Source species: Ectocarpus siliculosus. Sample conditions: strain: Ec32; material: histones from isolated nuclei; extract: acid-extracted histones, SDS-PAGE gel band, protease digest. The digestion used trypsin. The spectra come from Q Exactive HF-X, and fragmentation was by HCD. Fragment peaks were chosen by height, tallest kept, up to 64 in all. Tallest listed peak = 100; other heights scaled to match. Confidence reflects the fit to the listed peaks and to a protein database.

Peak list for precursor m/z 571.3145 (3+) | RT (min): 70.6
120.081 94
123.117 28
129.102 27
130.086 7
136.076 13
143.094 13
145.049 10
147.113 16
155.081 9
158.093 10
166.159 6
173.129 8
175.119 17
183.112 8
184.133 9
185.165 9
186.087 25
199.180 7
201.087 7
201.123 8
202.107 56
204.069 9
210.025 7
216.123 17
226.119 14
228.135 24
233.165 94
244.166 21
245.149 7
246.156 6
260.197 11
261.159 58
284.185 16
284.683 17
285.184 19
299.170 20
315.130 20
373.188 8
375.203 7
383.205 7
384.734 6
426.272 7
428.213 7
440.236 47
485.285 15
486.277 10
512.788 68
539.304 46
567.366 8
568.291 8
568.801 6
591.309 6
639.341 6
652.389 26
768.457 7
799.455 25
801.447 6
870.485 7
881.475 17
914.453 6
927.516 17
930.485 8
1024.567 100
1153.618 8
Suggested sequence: LFINAEPGAFLVGHAR
ID confidence: 0.99
Other possibilities: none
Modified residues: none; Formula: C80H122N22O20; Matched intensity: 62%; Protein: Haloalkane dehalogenase, putative (Esi_0939_0002, D7G8Y8); Stretches of unproven order: L1-F2, I3-A5, G13-H14
Annotated peaks:
120.081 94 immonium F
123.117 28 ?
129.102 27 ?
130.086 7 ?
136.076 13 ?
143.094 13 ?
145.049 10 ?
147.113 16 ?
155.081 9 internal PG
158.093 10 y1-NH3
166.159 6 ?
173.129 8 ?
175.119 17 y1
183.112 8 ?
184.133 9 ?
185.165 9 ?
186.087 25 internal NA
199.180 7 ?
201.087 7 internal AE
201.123 8 ?
202.107 56 ?
204.069 9 ?
210.025 7 ?
216.123 17 ?
226.119 14 internal PGA
228.135 24 internal IN
233.165 94 a2
244.166 21 ?
245.149 7 ?
246.156 6 y2
260.197 11 ?
261.159 58 b2
284.185 16 ?
284.683 17 ?
285.184 19 ?
299.170 20 internal INA
315.130 20 internal NAE
373.188 8 internal PGAF
375.203 7 internal FIN
383.205 7 ?
384.734 6 ?
426.272 7 ?
428.213 7 internal INAE
440.236 47 y4
485.285 15 ?
486.277 10 ?
512.788 68 y10^2+
539.304 46 y5
567.366 8 ?
568.291 8 ?
568.801 6 ?
591.309 6 ?
639.341 6 ?
652.389 26 y6
768.457 7 ?
799.455 25 y7
801.447 6 ?
870.485 7 y8
881.475 17 ?
914.453 6 ?
927.516 17 y9
930.485 8 ?
1024.567 100 y10
1153.618 8 y11